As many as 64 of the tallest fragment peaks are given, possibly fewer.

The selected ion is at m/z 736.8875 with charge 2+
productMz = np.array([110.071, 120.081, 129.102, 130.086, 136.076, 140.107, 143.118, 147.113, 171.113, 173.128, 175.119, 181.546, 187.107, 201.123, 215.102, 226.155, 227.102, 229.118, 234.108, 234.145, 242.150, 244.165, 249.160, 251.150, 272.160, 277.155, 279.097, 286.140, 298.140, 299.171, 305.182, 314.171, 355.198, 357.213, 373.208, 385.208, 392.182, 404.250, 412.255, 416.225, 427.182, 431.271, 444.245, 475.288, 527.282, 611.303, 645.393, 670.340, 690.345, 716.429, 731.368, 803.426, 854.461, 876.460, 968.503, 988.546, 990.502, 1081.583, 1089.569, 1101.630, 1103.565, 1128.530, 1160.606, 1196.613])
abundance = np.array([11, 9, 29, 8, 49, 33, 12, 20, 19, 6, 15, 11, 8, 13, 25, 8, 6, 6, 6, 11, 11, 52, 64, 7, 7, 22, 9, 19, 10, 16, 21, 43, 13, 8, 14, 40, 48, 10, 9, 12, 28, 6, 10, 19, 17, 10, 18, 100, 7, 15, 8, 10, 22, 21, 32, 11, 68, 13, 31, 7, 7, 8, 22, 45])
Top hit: IYDLNK[Propionyl]PEAEPK, 90%
PTMs: propionylation on K6
Molecular formula: C67H105N15O22
Calculated monoisotopic mass: 1471.7559 Da
Backbone bonds with an ion: 9 of 11
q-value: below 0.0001
Protein: Serine-threonine kinase receptor-associated protein (STRAP, Q9Y3F4)
Position in protein: 126-137
Labelled peaks:
| m/z | ion |
|---|---|
| 129.102 | y1-H2O |
| 130.086 | y1-NH3 |
| 136.076 | Y immonium |
| 147.113 | y1 |
| 201.123 | int(DL-CO) |
| 226.155 | y2-H2O |
| 227.102 | int(PE) |
| 229.118 | int(DL) |
| 244.165 | y2 |
| 249.160 | a2 |
| 277.155 | b2 |
| 279.097 | int(YD) |
| 298.140 | int(PEA) |
| 299.171 | int(NK[Propionyl]) |
| 355.198 | y3-H2O |
| 373.208 | y3 |
| 392.182 | b3 |
| 412.255 | int(LNK[Propionyl]) |
| 427.182 | int(PEAE) |
| 444.245 | y4 |
| 527.282 | int(DLNK[Propionyl]) |
| 670.340 | y6 |
| 803.426 | b6 |
| 854.461 | y7 |
| 968.503 | y8 |
| 1081.583 | y9 |
| 1196.613 | y10 |

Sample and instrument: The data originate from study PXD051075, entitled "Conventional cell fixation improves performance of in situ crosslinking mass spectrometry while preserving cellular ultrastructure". Species listed for the study: Escherichia coli and Homo sapiens. Enzymatic digestion was performed using trypsin. Instrument used: Orbitrap Eclipse. Fragmentation used: HCD.